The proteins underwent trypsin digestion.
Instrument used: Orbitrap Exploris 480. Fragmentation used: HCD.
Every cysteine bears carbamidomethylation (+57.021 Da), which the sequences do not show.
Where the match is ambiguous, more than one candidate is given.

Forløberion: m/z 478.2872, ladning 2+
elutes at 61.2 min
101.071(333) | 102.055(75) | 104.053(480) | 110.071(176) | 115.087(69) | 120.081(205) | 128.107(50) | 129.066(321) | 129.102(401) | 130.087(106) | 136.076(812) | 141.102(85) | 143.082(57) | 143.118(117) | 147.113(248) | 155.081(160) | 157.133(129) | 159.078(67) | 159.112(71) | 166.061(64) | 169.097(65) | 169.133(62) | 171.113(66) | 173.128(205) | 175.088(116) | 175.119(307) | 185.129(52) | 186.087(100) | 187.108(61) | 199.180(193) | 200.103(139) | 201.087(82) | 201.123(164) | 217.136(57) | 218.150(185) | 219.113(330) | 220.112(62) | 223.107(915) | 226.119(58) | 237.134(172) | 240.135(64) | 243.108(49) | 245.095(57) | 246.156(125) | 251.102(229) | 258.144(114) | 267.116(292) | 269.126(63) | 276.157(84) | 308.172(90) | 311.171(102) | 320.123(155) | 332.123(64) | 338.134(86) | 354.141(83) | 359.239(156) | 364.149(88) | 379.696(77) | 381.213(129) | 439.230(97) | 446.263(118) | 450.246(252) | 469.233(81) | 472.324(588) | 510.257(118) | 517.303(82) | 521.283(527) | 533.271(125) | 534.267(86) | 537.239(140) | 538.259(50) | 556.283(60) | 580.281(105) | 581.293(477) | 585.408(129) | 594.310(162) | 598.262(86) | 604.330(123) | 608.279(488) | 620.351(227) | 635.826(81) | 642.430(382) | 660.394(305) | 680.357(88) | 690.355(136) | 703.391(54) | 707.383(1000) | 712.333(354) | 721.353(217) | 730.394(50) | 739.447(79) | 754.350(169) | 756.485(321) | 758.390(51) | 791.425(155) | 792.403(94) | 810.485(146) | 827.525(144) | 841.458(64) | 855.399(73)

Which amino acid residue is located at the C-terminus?
R, that is, arginine.

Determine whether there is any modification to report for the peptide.
None.

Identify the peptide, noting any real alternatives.
GAANGILIAR
Certainty: confident
Other candidates: none found

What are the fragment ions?
175.119 is y1 +R, 246.156 is y2 +A, 359.239 is y3 +I, 472.324 is y4 +L, 585.408 is y5 +I, 642.430 is y6 +G, 129.066 is b2 +GA, 200.103 is b3 +A, 739.447 is y7-NH3, 810.485 is y8-NH3, 354.141 is b5-NH3, 101.071 is a2
Probable co-eluting peptide: SYSVAGFAR, 2+, precursor 479.24. Ions: 251.102 is b2, 338.134 is b3, 450.246 is y4, 521.283 is y5, 620.351 is y6, 707.383 is y7, 712.333 is b7